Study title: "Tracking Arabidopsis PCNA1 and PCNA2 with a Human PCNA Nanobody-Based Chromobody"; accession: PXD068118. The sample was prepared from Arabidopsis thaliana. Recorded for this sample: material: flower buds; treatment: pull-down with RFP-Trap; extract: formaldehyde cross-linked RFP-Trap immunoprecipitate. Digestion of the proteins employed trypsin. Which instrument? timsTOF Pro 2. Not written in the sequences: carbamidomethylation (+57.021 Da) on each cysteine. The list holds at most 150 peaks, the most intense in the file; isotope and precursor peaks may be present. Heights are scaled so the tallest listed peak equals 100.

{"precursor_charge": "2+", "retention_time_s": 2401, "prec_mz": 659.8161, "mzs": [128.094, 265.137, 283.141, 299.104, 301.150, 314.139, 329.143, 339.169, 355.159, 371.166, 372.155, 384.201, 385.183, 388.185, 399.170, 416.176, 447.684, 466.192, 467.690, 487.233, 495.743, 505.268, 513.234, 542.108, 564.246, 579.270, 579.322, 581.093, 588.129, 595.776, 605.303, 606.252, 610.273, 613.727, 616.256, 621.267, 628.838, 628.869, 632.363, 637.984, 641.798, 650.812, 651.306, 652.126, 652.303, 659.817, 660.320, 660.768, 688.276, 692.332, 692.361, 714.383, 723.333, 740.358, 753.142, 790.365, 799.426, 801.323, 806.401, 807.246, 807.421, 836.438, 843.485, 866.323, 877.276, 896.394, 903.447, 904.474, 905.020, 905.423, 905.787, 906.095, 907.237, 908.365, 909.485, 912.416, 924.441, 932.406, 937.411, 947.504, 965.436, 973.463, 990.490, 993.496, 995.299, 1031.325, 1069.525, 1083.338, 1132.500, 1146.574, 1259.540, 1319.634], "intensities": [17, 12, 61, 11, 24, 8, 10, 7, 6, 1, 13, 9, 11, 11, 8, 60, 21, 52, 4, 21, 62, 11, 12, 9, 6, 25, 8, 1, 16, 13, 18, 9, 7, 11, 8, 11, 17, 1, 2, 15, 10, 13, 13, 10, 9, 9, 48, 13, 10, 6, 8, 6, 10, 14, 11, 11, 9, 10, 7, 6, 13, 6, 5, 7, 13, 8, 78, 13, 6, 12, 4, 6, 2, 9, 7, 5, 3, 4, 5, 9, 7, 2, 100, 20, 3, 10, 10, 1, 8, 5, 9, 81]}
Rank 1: GDGVSPNLIMCR
Confidence in the match: 0.99
Could also be: none
Modifications: only the fixed ones | Theoretical neutral mass: 1317.6169 Da | Mass error: +0.5 ppm | Explained intensity: 40% | Backbone bonds with an ion: 7 of 11 | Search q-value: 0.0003 | Observed mass: 1317.618 Da | Residues whose order the peaks leave open: G1-D2, G3-V4, M10-R12
Assigned peaks: y3 at 466.192; y4 at 579.270; y5 at 692.361; y6 at 806.401; y7 at 903.447; y8 at 990.490; y8++ at 495.743; y10 at 1146.574; b4 at 329.143; b5 at 416.176; b6 at 513.234; b8 at 740.358; y8-NH3 at 973.463; y8-NH3++ at 487.233; b8-NH3 at 723.333; a4 at 301.150; a5 at 388.185; parent-H2O++ at 650.812; parent-NH3++ at 651.306; parent++ at 659.817